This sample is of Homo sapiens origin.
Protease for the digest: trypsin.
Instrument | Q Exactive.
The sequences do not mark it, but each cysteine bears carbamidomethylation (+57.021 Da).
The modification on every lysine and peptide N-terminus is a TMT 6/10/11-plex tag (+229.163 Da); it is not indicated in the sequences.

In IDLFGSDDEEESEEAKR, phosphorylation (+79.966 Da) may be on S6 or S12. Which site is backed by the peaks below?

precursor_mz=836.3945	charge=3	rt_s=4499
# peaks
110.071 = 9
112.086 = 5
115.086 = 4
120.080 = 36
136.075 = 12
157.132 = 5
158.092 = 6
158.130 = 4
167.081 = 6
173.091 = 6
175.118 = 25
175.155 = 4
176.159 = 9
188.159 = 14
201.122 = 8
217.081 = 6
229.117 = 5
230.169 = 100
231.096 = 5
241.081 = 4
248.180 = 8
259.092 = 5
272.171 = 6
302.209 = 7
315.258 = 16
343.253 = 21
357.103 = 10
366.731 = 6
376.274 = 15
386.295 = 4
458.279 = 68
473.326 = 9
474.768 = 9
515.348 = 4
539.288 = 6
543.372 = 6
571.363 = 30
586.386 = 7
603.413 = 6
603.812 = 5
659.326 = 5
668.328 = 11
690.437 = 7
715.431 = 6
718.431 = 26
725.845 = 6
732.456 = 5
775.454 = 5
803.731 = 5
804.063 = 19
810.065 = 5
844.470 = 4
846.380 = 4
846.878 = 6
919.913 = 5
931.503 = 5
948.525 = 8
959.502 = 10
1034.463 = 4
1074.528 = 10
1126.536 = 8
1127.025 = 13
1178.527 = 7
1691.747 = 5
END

The position is S6, as in IDLFGS[+79.9663]DDEEESEEAKR. The ion evidence from y6++ at 474.768, y9++ at 668.328 and y6 at 948.525 matches a modified S6 and not a modification on S12.

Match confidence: 0.99
Peak identities: 175.118 -> y1 | 603.413 -> y3 | 302.209 -> y3++ | 732.456 -> y4 | 366.731 -> y4++ | 948.525 -> y6 | 474.768 -> y6++ | 539.288 -> y7++ | 603.812 -> y8++ | 668.328 -> y9++ | 725.845 -> y10++ | 343.253 -> b1 | 458.279 -> b2 | 571.363 -> b3 | 718.431 -> b4 | 775.454 -> b5 | 158.092 -> y1-NH3 | 515.348 -> y2-NH3 | 586.386 -> y3-NH3 | 715.431 -> y4-NH3 | 931.503 -> y6-NH3 | 659.326 -> y9-H2O++ | 1691.747 -> y13-H3PO4 | 846.380 -> y13-H3PO4++ | 919.913 -> y14-H3PO4++ | 844.470 -> b6-H3PO4 | 959.502 -> b7-H3PO4 | 1074.528 -> b8-H3PO4 | 315.258 -> a1 | 543.372 -> a3 | 690.437 -> a4 | 803.731 -> precursor-H3PO4+++ | 201.122 -> internal DL-CO | 217.081 -> internal ES | 229.117 -> internal DL | 231.096 -> internal EE-CO | 241.081 -> internal EE-H2O | 259.092 -> internal EE | 112.086 -> Imm-R-NH3 | 120.080 -> Imm-F | 230.169 -> intact tag | 846.878 -> y13-H3PO4++ iso1